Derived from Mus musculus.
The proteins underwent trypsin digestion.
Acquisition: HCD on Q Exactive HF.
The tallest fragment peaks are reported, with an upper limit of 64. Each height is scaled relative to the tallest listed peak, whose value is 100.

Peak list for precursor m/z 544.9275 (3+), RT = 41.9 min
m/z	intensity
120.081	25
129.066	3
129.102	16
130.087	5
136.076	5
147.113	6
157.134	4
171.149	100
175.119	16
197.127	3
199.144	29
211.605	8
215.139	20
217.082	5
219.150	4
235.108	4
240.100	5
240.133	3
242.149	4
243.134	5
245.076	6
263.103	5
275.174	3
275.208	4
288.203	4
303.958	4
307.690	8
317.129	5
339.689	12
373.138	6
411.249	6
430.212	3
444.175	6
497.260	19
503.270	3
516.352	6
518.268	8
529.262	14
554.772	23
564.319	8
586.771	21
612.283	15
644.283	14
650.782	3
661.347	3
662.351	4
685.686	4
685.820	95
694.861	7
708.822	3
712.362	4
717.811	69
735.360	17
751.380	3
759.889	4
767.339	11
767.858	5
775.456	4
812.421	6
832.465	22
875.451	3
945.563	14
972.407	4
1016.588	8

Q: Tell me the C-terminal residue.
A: Arginine (R)

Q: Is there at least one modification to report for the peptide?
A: Yes, specifically oxidation on M11.

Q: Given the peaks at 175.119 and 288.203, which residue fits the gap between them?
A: The residue mass of leucine or isoleucine (L/I) is 113.084, which matches the gap of 113.084.

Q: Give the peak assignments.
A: a2 (171.149) | y11-CH4SO²⁺ (685.820) | y11²⁺ (717.811) | b2 (199.144) | imm. F (120.081) | y9-CH4SO²⁺ (554.772) | y9²⁺ (586.771) | y8-CH4SO²⁺ (497.260) | y1 (175.119) | y10-CH4SO²⁺ (612.283) | y10²⁺ (644.283) | y8²⁺ (529.262) | y5²⁺ (339.689) | y5-CH4SO²⁺ (307.690) | DT internal (217.082) | FD internal (263.103) | imm. Y (136.076) | y2 (288.203) | FD-CO internal (235.108) | y5-NH3 (661.347) | y11-H2O²⁺ (708.822)

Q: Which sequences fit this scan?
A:
#1 VVFDDTYDRSM(ox)LR, probability 0.99

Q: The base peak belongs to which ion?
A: The ion a2 accounts for m/z 171.149: the first 2 residues (VV), charge 1+, minus CO.